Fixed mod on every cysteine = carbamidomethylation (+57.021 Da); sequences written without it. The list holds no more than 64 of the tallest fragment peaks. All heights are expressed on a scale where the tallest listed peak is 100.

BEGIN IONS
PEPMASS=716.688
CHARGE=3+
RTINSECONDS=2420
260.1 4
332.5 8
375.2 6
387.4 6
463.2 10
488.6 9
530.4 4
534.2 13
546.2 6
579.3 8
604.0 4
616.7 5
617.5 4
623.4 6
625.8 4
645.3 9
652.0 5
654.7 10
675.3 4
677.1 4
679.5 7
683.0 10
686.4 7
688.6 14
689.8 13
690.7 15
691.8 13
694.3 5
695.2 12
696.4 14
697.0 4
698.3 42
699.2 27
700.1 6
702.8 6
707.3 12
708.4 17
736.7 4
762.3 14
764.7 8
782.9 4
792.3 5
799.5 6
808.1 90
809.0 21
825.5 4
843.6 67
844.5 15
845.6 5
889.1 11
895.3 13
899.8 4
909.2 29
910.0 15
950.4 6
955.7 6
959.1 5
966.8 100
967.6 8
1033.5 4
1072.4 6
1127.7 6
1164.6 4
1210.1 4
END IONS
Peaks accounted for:
579.3  y10 2+
679.5  y12 2+
808.1  y15 2+
843.6  y16 2+
909.2  y17 2+
966.8  y18 2+
463.2  b4
534.2  b5
698.3  y6-H2O
Best candidate: SEDMAGSIEAVVDKLEGQ[Deamidated]LR - strong
Modifications: deamidation on Q18; Elemental formula: C89H150N24O35S; Explained intensity: 45%; Cleavages seen: 6 of 19; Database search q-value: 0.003; Neutral mass: 2147.042 Da; Order taken from the database: S1-E2, G6-I8, E9-A10, V11-R20

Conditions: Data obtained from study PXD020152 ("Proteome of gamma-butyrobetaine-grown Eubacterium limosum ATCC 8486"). Sample source (organism): Eubacterium limosum. Recorded for this sample: strain: ATCC 8486; genome: CP019962.1; material: cells; treatment: gamma-butyrobetaine as growth substrate; dose: 50 mM; medium: defined anaerobic low salt medium. Proteolysis was carried out with trypsin. The spectra were recorded on Orbitrap Fusion. MS2 resolution: low (0.5 m/z tolerance).